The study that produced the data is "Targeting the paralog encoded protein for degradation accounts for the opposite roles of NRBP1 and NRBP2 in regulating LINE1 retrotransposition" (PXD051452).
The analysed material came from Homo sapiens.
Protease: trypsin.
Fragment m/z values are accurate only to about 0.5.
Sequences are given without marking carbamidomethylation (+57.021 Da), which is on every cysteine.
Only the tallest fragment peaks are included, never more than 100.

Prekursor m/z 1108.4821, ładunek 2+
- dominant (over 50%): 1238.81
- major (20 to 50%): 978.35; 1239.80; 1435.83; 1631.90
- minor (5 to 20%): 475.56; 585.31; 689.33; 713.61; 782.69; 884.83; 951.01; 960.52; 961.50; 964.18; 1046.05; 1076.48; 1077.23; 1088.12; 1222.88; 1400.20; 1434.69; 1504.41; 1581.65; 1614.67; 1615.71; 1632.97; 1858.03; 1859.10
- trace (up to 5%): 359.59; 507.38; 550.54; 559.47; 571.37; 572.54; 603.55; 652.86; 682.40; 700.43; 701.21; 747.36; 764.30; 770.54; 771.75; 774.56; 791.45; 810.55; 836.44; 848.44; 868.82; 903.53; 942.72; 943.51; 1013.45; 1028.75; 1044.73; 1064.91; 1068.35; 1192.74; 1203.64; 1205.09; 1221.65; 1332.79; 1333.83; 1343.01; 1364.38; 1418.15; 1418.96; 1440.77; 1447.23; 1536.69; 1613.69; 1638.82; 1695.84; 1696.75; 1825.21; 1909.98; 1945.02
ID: M[Oxidation]EDEGGFPVPQENGQPESPR
How sure: high
Mods: oxidation on M1; Formula: C92H138N26O36S; Theoretical neutral mass: 2214.9488 Da; Matched intensity: 56%; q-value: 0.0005; From protein: Protein FAM83H (FAM83H, Q6ZRV2); Residues: 981-1000; Measured neutral mass: 2214.950 Da; Residues whose order the peaks leave open: M1-D3, G5-F7, P8-V9, P10-Q11, P16-E17, P19-R20
Ions assigned:
y(3)	359.59
y(5)	585.31
y(6)	713.61
y(7)	770.54
y(8)	884.83
y(11)	1238.81
y(13)	1434.69
y(16)	1695.84
y(17)	1825.21
b(9)	978.35
b(11)	1203.64
b(12)	1332.79
b(15)	1631.90
b(17)	1858.03
b(18)	1945.02
y(11)-NH3	1221.65
b(9)-H2O	960.52
b(7) or y(14)-H2O²⁺	782.69
b(9)-H2O 13C	961.50
y(11) 13C	1239.80
b(15) 13C	1632.97
y(16) 13C	1696.75